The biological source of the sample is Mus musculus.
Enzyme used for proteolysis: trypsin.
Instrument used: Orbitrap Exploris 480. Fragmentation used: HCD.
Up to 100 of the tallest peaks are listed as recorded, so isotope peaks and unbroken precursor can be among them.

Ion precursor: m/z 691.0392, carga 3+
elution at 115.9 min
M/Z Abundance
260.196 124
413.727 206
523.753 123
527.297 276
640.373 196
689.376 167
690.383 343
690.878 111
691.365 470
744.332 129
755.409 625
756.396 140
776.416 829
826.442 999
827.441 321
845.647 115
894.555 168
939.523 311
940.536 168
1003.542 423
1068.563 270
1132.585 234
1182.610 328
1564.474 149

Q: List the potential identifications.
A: ARDAILDALENLSGDELKK
Assignment confidence: very high
Lower-ranked matches: none close

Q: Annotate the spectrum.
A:
689.376 → y6
776.416 → y7
1003.542 → y9
1132.585 → y10
527.297 → b5
640.373 → b6
755.409 → b7
826.442 → b8
413.727 → b8++
939.523 → b9
1068.563 → b10
1182.610 → b11
827.441 → b8 isotope

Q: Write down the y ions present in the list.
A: y6, y7, y9 and y10.

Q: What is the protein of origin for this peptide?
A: Apoptosis-associated speck-like protein containing a CARD (Pycard, Q9EPB4), residues 4 to 22.

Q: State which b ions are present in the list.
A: b5, b6, b7, b8, b9, b10 and b11.

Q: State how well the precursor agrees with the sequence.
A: The calculated m/z is 691.0392, so the error is 0.0 ppm.